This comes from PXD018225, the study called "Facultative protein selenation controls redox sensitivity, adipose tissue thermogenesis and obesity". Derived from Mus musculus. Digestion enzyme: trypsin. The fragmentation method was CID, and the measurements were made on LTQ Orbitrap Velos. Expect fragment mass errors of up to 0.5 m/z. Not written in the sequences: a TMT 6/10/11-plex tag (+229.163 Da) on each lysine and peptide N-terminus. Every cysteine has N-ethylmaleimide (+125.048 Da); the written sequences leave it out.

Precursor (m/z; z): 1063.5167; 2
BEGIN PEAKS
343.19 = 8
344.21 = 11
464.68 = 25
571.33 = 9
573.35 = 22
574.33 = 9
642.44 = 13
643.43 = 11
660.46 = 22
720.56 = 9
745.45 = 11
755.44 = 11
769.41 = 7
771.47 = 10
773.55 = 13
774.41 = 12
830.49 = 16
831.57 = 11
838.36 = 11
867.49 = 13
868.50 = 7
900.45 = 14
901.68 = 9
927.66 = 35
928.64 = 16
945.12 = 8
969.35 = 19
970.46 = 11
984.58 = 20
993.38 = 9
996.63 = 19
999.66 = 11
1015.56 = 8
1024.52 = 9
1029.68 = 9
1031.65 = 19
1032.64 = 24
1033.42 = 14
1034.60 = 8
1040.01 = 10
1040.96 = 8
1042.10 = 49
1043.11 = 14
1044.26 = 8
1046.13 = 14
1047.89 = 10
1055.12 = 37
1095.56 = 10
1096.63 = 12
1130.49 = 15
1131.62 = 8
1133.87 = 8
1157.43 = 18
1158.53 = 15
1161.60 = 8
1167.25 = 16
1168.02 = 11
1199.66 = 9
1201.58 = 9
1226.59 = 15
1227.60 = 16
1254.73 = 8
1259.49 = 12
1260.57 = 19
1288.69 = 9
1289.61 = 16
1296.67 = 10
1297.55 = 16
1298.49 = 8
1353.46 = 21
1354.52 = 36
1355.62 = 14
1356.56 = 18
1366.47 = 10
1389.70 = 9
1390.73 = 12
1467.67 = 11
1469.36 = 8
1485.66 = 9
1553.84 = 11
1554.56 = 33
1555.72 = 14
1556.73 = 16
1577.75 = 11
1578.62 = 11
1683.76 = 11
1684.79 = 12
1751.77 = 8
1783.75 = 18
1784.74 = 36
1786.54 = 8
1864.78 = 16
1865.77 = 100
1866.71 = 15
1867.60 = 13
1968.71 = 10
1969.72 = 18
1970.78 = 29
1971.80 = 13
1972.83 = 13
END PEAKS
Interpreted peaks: 343.19 [b1] | 573.35 [b3] | 574.33 [b3 iso1] | 642.44 [b4-H2O] | 660.46 [b4] | 745.45 [a5] | 755.44 [b5-H2O] | 773.55 [b5] | 830.49 [b6] | 831.57 [b6 iso1] | 838.36 [y8] | 969.35 [y9] | 970.46 [y9 iso1] | 1288.69 [b9] | 1296.67 [y11] | 1353.46 [y12] | 1389.70 [b10] | 1577.75 [b12] | 1578.62 [b12 iso1] | 1783.75 [y16] | 1864.78 [b15]
Best candidate: ITESIGCVMTGMTADSR
Confidence: 99%
Competing matches: -
Calculated mass: 2125.0057 Da; Share of listed intensity explained: 19%; Cleavages seen: 10 of 16; Source protein: Proteasome subunit alpha type-6 (Psma6, Q9QUM9); Precursor neutral mass: 2125.019 Da; Residues whose order the peaks leave open: T2-E3, C7-V8, G11-M12, T13-D15, S16-R17